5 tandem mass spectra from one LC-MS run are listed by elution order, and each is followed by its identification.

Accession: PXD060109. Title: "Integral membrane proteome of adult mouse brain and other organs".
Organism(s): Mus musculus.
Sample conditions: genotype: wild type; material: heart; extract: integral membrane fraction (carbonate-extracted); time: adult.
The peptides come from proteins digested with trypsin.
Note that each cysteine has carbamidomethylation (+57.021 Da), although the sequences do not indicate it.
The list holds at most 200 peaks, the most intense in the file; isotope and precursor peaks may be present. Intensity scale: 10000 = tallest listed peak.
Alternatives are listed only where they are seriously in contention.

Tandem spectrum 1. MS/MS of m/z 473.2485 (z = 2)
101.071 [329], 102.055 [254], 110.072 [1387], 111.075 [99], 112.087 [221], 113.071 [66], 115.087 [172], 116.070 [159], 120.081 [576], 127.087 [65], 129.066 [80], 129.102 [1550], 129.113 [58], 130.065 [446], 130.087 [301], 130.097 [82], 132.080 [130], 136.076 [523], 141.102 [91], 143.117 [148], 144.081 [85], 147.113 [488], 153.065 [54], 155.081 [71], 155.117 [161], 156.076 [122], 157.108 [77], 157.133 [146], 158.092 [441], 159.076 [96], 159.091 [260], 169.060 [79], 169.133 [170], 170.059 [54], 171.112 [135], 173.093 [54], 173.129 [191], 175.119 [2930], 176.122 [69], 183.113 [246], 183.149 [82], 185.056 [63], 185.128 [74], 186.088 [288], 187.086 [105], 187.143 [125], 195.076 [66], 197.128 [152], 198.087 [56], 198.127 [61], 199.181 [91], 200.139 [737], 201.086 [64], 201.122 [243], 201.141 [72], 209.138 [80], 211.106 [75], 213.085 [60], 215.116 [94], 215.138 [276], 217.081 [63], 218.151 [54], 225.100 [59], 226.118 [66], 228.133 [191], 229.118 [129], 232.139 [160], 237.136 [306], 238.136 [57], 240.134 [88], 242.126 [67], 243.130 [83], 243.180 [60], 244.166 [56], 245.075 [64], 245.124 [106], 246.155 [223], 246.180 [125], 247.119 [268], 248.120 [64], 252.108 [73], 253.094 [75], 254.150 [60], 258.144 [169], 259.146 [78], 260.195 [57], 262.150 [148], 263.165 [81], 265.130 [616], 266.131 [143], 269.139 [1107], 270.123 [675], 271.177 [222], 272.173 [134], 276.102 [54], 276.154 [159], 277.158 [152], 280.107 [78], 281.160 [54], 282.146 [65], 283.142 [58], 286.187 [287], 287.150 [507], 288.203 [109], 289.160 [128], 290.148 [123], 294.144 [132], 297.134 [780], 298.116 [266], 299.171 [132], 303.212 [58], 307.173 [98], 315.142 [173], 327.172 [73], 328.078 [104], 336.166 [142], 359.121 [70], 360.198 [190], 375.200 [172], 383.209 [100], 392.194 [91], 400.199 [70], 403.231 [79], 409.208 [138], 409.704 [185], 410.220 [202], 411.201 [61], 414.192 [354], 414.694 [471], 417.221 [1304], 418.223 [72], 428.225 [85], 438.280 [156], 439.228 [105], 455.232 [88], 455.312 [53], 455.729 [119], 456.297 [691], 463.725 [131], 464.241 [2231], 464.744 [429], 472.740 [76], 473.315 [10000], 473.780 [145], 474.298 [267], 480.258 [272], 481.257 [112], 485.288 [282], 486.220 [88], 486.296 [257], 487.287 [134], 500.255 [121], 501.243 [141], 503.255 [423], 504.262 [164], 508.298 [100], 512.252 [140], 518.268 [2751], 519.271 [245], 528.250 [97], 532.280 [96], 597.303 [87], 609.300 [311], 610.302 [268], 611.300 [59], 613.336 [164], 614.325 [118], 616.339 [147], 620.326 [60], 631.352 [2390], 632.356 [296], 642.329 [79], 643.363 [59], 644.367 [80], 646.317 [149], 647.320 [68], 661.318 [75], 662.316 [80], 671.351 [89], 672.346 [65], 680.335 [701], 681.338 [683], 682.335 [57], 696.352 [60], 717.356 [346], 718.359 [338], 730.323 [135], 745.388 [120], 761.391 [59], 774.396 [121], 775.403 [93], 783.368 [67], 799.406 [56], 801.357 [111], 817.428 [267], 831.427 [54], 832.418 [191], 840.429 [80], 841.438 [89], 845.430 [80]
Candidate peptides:
1) QWLTGQGR [0.99]
Mods: none
Bonds covered: 7 of 7
Organism: Mus musculus
Assignments:
101.071 → a1
112.087 → imm(R-17)
129.113 → imm(R)
157.108 → y1-18
158.092 → y1-17
159.076 → internal TG
159.091 → imm(W)
175.119 → y1
176.122 → y1 iso1
186.088 → internal GQ
187.143 → internal LT-28
197.128 → internal LT-18
215.116 → y2-17
215.138 → internal LT
232.139 → y2
287.150 → a2
297.134 → b2-18
298.116 → b2-17
307.173 → y6-18^2+
315.142 → b2
360.198 → y3
400.199 → y4-17
410.220 → b3-18
411.201 → b3-17
417.221 → y4
418.223 → y4 iso1
428.225 → b3
464.241 → prec-18^2+
464.744 → prec-18^2+ iso1
500.255 → y5-18
501.243 → y5-17
512.252 → b4-17
518.268 → y5
519.271 → y5 iso1
613.336 → y6-18
614.325 → y6-17
631.352 → y6
632.356 → y6 iso1
696.352 → b6-18
799.406 → y7-18
817.428 → y7

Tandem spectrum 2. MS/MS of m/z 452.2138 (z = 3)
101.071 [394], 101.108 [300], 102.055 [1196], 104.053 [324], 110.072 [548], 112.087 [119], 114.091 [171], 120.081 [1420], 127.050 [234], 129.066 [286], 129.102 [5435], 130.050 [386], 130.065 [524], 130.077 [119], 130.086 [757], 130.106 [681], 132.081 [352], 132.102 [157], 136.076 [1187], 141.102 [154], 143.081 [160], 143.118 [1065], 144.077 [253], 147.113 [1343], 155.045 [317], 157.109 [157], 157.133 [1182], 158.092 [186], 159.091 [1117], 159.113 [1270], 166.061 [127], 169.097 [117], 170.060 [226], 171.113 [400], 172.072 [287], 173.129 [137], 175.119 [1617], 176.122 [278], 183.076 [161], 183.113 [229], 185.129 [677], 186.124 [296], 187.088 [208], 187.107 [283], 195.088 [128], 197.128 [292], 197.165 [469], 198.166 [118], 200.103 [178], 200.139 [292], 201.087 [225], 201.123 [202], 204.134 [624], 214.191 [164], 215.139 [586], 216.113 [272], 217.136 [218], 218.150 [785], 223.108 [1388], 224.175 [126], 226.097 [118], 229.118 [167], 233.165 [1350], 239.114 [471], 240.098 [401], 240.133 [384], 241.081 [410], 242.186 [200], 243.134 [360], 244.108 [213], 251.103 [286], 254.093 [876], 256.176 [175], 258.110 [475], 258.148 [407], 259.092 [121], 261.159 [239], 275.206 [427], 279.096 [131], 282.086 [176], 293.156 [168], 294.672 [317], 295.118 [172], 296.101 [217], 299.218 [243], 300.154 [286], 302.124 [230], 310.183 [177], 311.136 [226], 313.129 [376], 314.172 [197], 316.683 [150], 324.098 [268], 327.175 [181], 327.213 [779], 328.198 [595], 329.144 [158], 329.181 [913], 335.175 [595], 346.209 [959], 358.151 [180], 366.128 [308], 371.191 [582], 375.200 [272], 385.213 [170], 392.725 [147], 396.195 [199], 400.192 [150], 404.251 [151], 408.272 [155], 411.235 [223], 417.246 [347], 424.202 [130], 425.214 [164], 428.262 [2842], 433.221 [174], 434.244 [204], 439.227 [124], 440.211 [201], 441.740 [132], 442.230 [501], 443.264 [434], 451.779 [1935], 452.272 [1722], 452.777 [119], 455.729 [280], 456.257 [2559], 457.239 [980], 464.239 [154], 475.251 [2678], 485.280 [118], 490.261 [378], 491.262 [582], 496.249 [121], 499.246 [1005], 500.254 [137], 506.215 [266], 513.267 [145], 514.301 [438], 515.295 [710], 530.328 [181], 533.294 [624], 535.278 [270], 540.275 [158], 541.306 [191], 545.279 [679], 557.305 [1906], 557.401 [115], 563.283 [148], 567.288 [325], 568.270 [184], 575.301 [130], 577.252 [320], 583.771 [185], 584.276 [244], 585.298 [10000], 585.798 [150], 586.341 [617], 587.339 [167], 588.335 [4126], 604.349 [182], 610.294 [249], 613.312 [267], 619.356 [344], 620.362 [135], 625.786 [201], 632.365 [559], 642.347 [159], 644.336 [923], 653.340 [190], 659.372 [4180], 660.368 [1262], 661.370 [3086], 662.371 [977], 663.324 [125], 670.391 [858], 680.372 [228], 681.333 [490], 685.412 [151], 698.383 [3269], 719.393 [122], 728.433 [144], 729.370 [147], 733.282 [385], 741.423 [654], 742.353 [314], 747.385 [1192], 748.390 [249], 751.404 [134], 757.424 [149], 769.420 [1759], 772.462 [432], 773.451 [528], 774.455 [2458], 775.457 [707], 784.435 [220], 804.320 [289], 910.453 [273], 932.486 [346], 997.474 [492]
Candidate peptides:
1) NGWSYDVEEKK [0.90]
Mods: none
Bonds covered: 9 of 10
Organism: Mus musculus
Assignments:
101.108 → imm(K)
102.055 → imm(E)
129.102 → y1-18
130.086 → y1-17
136.076 → imm(Y)
144.077 → a2
147.113 → y1
155.045 → b2-17
159.091 → imm(W)
172.072 → b2
258.148 → y4-18^2+
275.206 → y2
316.683 → y5^2+
358.151 → b3
404.251 → y3
455.729 → y7^2+
499.246 → y8^2+
533.294 → y4
583.771 → y9-17^2+
584.276 → y9-17^2+ iso1
632.365 → y5
729.370 → y6-18
747.385 → y6
748.390 → y6 iso1
804.320 → b7-18
910.453 → y7
997.474 → y8
Probable second peptide in the scan: RVAEELALEQAK, charge 3, m/z 452.92; its peaks: y2 218.150, b2 256.176, b3 327.213, y3 346.209, b4 456.257, y4 475.251, b5 585.298, y5 588.335, y6 659.372, b6 698.383, b7 769.420

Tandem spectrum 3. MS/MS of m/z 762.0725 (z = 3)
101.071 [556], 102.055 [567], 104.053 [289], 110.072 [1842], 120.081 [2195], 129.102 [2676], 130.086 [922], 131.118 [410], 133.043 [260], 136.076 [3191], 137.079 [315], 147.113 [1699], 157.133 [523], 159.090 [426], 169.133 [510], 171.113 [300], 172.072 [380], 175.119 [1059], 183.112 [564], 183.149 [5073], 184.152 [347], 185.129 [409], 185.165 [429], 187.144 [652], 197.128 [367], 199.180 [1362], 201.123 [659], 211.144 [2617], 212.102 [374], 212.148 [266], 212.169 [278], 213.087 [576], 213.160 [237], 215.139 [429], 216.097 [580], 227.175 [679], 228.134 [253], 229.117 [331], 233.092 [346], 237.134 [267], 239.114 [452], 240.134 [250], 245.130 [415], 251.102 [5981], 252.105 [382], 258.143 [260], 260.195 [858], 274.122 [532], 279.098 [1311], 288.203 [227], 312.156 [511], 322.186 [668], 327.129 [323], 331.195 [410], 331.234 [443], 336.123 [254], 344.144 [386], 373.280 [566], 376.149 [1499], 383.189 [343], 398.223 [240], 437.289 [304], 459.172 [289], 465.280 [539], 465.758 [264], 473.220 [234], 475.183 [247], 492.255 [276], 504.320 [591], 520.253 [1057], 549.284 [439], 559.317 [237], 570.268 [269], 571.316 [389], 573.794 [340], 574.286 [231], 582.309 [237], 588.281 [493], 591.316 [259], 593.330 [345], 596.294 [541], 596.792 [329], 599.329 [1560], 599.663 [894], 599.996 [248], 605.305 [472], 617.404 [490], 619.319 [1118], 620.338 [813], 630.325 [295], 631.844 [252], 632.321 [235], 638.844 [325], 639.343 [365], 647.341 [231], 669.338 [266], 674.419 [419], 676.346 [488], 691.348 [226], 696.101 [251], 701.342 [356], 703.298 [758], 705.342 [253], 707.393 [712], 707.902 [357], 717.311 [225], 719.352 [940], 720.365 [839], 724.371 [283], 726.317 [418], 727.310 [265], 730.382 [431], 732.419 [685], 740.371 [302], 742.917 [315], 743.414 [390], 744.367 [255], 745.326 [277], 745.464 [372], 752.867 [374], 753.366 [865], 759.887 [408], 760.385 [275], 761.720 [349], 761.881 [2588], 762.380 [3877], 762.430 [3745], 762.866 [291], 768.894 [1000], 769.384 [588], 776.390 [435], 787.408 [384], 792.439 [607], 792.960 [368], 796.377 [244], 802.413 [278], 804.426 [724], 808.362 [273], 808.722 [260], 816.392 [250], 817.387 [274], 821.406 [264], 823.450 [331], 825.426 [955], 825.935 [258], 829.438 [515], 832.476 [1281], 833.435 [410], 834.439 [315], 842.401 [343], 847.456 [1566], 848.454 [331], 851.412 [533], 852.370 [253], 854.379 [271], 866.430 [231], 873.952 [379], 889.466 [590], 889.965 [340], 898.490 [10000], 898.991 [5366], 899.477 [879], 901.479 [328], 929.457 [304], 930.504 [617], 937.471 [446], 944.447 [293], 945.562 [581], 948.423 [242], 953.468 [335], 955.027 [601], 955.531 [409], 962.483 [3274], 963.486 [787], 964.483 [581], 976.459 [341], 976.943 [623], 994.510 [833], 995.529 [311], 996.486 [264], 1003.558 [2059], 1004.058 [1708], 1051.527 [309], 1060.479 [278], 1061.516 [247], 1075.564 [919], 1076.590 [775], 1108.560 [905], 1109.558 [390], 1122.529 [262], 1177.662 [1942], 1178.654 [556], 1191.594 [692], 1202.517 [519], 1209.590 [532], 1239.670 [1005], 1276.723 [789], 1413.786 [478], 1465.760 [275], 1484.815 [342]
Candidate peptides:
1) DYPLPDVAHVTMLSASQKALK [0.99]
Mods: none
Bonds covered: 15 of 20
Organism: Mus musculus
Assignments:
101.071 → imm(Q)
104.053 → imm(M)
110.072 → imm(H)
129.102 → y1-18
130.086 → y1-17
136.076 → imm(Y)
137.079 → imm(Y) iso1
147.113 → y1
251.102 → a2
252.105 → a2 iso1
260.195 → y2
279.098 → b2
312.156 → internal PDV
331.234 → y3
376.149 → b3
383.189 → internal PDVA
520.253 → internal PDVAH
593.330 → internal PLPDVA
619.319 → internal PDVAHV
674.419 → y6
707.393 → y13^2+
742.917 → y14^2+
743.414 → y14^2+ iso1
745.464 → y7
792.439 → y15^2+
832.476 → y8
898.490 → y17^2+
898.991 → y17^2+ iso1
945.562 → y9
955.027 → y18^2+
955.531 → y18^2+ iso1
1003.558 → y19^2+
1004.058 → y19^2+ iso1
1076.590 → y20-17^2+
1177.662 → y11
1276.723 → y12
1413.786 → y13
1484.815 → y14

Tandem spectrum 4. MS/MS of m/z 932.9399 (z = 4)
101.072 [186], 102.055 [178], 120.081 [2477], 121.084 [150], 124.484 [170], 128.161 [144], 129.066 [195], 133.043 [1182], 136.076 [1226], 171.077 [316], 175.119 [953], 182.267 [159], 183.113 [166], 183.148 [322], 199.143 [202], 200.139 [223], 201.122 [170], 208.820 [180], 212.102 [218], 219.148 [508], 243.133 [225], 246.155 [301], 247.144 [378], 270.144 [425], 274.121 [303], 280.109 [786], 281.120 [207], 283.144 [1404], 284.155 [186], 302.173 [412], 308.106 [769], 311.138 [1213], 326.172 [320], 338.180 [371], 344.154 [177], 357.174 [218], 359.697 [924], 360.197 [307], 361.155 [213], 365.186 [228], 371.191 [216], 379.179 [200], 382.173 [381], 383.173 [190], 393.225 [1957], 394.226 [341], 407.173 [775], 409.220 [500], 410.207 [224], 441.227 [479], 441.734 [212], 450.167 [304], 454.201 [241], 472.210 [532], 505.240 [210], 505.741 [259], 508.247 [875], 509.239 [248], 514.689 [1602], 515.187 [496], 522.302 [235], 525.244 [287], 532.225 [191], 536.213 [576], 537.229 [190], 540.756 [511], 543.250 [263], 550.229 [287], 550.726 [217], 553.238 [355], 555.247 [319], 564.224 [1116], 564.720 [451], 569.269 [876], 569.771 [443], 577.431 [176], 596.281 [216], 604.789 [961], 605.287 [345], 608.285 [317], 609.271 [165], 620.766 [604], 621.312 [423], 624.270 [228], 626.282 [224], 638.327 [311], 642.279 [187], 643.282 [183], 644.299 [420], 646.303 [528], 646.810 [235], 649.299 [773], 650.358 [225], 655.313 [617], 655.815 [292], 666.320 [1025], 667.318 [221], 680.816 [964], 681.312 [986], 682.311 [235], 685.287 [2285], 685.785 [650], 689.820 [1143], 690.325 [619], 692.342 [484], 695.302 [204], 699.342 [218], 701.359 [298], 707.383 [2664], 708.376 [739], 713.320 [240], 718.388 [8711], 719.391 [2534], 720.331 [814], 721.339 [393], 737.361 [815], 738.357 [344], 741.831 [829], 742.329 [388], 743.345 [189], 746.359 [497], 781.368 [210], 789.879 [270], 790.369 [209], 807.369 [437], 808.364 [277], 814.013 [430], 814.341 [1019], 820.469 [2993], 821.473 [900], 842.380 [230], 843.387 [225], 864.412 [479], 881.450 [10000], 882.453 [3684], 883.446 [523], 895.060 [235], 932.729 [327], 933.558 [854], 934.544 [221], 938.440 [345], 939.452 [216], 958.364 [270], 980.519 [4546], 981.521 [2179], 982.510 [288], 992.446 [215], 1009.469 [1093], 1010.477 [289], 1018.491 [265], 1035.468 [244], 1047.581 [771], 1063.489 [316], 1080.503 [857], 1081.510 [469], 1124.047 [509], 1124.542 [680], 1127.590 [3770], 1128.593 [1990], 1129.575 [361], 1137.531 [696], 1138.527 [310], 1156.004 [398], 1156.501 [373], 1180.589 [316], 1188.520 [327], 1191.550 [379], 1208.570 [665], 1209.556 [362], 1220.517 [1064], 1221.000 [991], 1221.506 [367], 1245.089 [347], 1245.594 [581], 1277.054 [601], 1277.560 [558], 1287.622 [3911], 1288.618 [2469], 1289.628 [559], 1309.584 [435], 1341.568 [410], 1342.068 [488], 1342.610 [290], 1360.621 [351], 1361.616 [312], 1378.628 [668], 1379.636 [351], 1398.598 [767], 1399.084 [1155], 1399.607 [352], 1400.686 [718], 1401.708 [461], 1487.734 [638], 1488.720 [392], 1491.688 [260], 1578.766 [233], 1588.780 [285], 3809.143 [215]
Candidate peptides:
1) [Acetyl]-GDM[Oxidation]RDHEEVLEIPDRDSEEELENIIGQIAYR [0.99]
Mods: acetylation on the N-terminus and oxidation on M3
Bonds covered: 18 of 30
Organism: Mus musculus
Assignments:
101.072 → imm(Q)
102.055 → imm(E)
136.076 → imm(Y)
175.119 → y1
326.172 → internal IPD
338.180 → y2
357.174 → internal LEN
409.220 → y3
450.167 → b7^2+
454.201 → b4-64
514.689 → b8^2+
515.187 → b8^2+ iso1
522.302 → y4
564.224 → b9^2+
620.766 → b10^2+
650.358 → y5
685.287 → b11^2+
685.785 → b11^2+ iso1
707.383 → y6
741.831 → b12^2+
742.329 → b12^2+ iso1
814.013 → b20^3+
814.341 → b20^3+ iso1
820.469 → y7
821.473 → y7 iso1
1047.581 → y9
1124.047 → y19^2+
1124.542 → y19^2+ iso1
1156.004 → b19^2+
1156.501 → b19^2+ iso1
1180.589 → y20^2+
1220.517 → b20^2+
1277.054 → b21^2+
1277.560 → b21^2+ iso1
1341.568 → b22^2+
1342.068 → b22^2+ iso1
1398.598 → b23^2+
Probable second peptide in the scan: YFAGNLASGGAAGATSLCFVYPLDFAR, charge 3, m/z 932.79; its peaks: y2 246.155, b2 311.138, b3 382.173, y3 393.225, y4 508.247, b5 553.238, b6 666.320, y6 718.388, b7 737.361, y7 881.450, b10 938.440, y8 980.519, b11 1009.469, b12 1080.503, y9 1127.590, b13 1137.531, b14 1208.570, y10 1287.622, y12 1487.734, y13 1588.780

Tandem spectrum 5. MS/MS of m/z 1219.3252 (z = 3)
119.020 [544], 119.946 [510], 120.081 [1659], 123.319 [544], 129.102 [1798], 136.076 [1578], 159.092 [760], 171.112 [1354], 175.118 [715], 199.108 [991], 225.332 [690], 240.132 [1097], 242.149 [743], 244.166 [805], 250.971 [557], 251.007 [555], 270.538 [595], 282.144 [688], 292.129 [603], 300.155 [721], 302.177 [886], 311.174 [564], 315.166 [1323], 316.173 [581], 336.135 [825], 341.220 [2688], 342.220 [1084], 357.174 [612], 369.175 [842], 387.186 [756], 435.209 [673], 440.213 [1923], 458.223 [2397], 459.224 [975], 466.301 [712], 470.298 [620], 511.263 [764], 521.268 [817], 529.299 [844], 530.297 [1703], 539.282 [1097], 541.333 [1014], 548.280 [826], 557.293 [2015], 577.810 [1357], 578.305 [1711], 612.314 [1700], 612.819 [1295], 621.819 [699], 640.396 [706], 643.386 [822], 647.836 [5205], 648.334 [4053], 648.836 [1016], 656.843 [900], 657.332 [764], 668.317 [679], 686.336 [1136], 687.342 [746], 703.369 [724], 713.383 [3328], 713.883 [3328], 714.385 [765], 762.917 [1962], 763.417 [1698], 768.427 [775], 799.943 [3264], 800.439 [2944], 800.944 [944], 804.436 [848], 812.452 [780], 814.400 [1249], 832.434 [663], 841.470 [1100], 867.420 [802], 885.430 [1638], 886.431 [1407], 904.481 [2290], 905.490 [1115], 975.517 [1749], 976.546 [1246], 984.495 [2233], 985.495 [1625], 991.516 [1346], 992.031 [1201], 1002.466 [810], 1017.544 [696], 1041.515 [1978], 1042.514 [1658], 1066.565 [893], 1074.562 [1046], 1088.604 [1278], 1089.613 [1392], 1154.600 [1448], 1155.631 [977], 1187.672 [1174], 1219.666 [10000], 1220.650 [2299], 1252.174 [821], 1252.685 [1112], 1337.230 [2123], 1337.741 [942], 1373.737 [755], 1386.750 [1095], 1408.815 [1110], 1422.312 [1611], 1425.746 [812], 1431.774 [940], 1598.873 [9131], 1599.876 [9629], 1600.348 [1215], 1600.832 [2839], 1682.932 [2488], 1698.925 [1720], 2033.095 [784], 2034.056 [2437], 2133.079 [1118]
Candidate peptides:
1) TPTSAVEQAVGISAIVVGFMVPAGWVLAHLESYKK [0.99]
Mods: none
Bonds covered: 20 of 34
Organism: Mus musculus
Assignments:
120.081 → imm(F)
129.102 → y1-18
136.076 → imm(Y)
159.092 → imm(W)
171.112 → a2
199.108 → b2
282.144 → b3-18
300.155 → b3
336.135 → internal GFM
341.220 → internal AVGI
342.220 → internal AVGI iso1
357.174 → internal VEQ
369.175 → b4-18
387.186 → b4
440.213 → b5-18
458.223 → b5
459.224 → b5 iso1
511.263 → internal PAGWV
529.299 → a6
539.282 → b6-18
557.293 → b6
668.317 → b7-18
686.336 → b7
687.342 → b7 iso1
799.943 → y14^2+
800.439 → y14^2+ iso1
800.944 → y14^2+ iso2
814.400 → b8
867.420 → b9-18
885.430 → b9
886.431 → b9 iso1
904.481 → y7
905.490 → y7 iso1
975.517 → y8
984.495 → b10
985.495 → b10 iso1
1041.515 → b11
1042.514 → b11 iso1
1066.565 → y19^2+
1088.604 → y9
1089.613 → y9 iso1
1154.600 → b12
1187.672 → y10
1373.737 → y11
1425.746 → b15
1598.873 → y14
1599.876 → y14 iso1
1600.832 → b32-18^2+
2033.095 → y18